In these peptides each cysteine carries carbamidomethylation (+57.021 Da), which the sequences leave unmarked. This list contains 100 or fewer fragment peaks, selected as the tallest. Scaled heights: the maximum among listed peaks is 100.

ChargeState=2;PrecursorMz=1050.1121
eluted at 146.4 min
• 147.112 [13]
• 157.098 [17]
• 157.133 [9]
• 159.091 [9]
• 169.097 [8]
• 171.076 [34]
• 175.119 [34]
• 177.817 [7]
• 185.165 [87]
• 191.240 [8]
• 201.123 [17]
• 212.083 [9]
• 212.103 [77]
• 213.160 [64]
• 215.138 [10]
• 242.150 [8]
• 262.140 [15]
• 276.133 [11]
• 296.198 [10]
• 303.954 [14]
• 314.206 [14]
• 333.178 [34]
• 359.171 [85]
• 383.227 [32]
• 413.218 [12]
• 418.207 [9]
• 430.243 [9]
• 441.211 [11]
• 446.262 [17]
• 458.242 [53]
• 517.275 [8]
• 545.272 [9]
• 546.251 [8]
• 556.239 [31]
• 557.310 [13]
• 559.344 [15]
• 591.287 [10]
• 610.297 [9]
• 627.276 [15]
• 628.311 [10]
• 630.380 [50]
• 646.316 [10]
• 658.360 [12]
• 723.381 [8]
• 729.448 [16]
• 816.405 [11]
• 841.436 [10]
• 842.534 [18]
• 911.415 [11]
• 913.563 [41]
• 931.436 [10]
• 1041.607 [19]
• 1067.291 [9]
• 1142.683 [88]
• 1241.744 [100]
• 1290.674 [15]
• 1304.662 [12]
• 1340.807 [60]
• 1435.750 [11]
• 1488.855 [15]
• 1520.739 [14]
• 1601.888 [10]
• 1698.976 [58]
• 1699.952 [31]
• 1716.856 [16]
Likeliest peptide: LVTSPNFVVTQALVALLADK - very high
Mods: none
Calculated monoisotopic mass: 2098.2038 Da
Error: +2.8 ppm
Intensity explained: 66%
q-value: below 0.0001
Source protein: Probable E3 ubiquitin-protein ligase HERC1 (HERC1, Q15751)
Location: 3326-3345
Protein's organism: Homo sapiens
Marked peaks: y1 at 147.112; y2 at 262.140; y3 at 333.178; y4 at 446.262; y5 at 559.344; y6 at 630.380; y7 at 729.448; y8 at 842.534; y9 at 913.563; y11 at 1142.683; y12 at 1241.744; y13 at 1340.807; y16 at 1698.976; b2 at 213.160; b3 at 314.206; b3-H2O at 296.198; b4-H2O at 383.227; b8-NH3 at 841.436; a2 at 185.165; precursor-NH3++ at 1041.607; int. VT at 201.123; int. PN at 212.103; int. PNF at 359.171; int. PNFV at 458.242; int. PNFVV at 557.310

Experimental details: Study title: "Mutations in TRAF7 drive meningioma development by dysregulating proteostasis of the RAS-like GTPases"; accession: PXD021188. The biological source of the sample is Homo sapiens. Sample conditions: material: primary meningeal cells; extract: tryptic digest, total proteome. Protease: trypsin. Spectra were acquired on Q Exactive HF.